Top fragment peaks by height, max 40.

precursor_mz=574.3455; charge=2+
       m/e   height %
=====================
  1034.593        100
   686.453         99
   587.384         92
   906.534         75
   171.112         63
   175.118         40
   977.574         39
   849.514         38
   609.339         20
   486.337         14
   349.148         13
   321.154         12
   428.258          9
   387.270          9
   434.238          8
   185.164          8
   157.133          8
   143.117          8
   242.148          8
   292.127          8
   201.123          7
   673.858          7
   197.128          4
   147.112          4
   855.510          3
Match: IGAGYVTVLVR
Conf.: confident
Close rivals: none
PTMs: none; Formula: C53H90N14O14; Calculated monoisotopic mass: 1146.6761 Da; Precursor error: +0.3 ppm; Explained intensity: 88%; Cleavages seen: 9 of 10; Precursor neutral mass: 1146.676 Da
Peak identities:
- y1, 175.12
- y3, 387.27
- y4, 486.34
- y5, 587.38
- y6, 686.45
- y7, 849.51
- y8, 906.53
- y9, 977.57
- y10, 1034.59
- b2, 171.11
- b3, 242.15
- a2, 143.12
- internal VT, 201.12
- internal AGY, 292.13
- internal GAGY, 349.15

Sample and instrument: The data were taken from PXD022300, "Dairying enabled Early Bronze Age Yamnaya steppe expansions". Conditions of this sample: organism: Homo sapiens; material: dental calculus (ancient). Digestion enzyme: trypsin. Source instrument: Q Exactive HF.